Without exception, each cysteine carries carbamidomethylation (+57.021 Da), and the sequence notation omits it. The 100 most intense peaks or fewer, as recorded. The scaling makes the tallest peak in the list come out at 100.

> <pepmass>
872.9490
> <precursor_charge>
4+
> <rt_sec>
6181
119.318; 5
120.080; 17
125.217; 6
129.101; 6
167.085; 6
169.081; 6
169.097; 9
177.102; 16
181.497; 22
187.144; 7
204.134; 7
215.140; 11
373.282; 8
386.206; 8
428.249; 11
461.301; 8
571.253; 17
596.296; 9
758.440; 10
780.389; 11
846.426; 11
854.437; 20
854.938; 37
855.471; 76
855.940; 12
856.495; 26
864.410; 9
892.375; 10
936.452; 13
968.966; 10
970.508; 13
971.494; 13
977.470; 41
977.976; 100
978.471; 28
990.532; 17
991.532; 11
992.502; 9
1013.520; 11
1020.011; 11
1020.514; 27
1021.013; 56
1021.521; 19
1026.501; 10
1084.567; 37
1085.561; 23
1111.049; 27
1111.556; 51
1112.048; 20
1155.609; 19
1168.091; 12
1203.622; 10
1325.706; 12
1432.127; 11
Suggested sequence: ITNGLDLEDKFHPGGPFDPLGLANDPDQAAILK
How sure: 90%
Modifications: none
Elemental formula: C157H242N40O50
Cleavages seen: 11 of 32
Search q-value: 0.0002
Protein's organism: Pisum sativum
Observed mass: 3487.767 Da
What each peak is: 120.080: immonium F | 129.101: y1-H2O | 187.144: y3^2 | 215.140: b2 | 373.282: y3 | 386.206: b4 | 428.249: y8^2 | 571.253: internal-PGGPFD | 758.440: y7 | 846.426: b16^2 | 968.966: b18-NH3^2 | 977.470: b18^2 | 1084.567: y10 | 1085.561: y10 iso1 | 1111.049: b21^2 | 1111.556: b21^2 iso1 | 1112.048: b21^2 iso2 | 1155.609: y11 | 1325.706: y13

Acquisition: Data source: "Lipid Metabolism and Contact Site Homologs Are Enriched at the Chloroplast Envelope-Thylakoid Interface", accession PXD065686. Organism(s): Lathyrus oleraceus. Conditions of this sample: material: chloroplast membrane fraction; extract: sucrose gradient membrane fraction, in-gel tryptic digest. The enzyme used for digestion was trypsin. Instrument for these spectra: Orbitrap Eclipse.